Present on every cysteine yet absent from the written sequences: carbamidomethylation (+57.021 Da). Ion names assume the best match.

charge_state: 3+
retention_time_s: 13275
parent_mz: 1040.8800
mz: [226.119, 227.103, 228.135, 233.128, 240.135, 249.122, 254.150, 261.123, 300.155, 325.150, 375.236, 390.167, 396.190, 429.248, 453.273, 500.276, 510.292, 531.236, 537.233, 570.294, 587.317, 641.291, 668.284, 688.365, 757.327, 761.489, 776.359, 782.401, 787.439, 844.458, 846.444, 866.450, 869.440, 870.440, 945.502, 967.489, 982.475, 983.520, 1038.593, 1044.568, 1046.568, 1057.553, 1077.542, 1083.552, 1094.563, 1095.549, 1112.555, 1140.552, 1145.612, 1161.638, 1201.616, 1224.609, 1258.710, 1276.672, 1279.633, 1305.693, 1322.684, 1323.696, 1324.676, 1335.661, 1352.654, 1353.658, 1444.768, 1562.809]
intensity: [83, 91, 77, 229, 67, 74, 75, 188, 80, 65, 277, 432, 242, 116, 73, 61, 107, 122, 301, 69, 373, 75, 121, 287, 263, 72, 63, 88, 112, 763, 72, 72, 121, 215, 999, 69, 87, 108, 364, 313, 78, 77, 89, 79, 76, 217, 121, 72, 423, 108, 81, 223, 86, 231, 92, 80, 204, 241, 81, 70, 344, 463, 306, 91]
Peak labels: 226.119 -> internal-QP, 227.103 -> internal-EP, 300.155 -> internal-LGE, 375.236 -> y3, 510.292 -> internal-PLLGE, 570.294 -> y5-NH3, 587.317 -> y5, 688.365 -> y6, 787.439 -> y7, 844.458 -> y8, 945.502 -> y9, 982.475 -> b8, 1044.568 -> y10, 1077.542 -> b9-H2O, 1095.549 -> b9, 1145.612 -> y11, 1224.609 -> b10, 1258.710 -> y12, 1352.654 -> b11, 1353.658 -> b11 iso1, 1444.768 -> y14, 1562.809 -> b13
Proposed sequence: EEPPRPEFLEQPLLGELTVTGVTPDSLR isolated at M+1 85%; else anything else 15%
Chemical formula: C139H223N35O46 | Theoretical neutral mass: 3118.6186 Da | Share of listed intensity explained: 52% | Bonds covered: 15 of 27 | Protein match: Tenascin-X (TNXB, P22105) | Protein's organism: Homo sapiens | Observed mass: 3119.618 Da (M+1 peak) | Residues whose order the peaks leave open: E1-F8, P12-L13, G15-E16, P24-D25, S26-R28

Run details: In terms of species, the sample is from Homo sapiens. Sample conditions: material: colon mucosa biopsy (sigmoid); clinical group: healthy control; method: nanoLC C18, Q Exactive Plus, positive DDA, label-free. Cleavage enzyme: trypsin. Tandem mass spectra were obtained by HCD.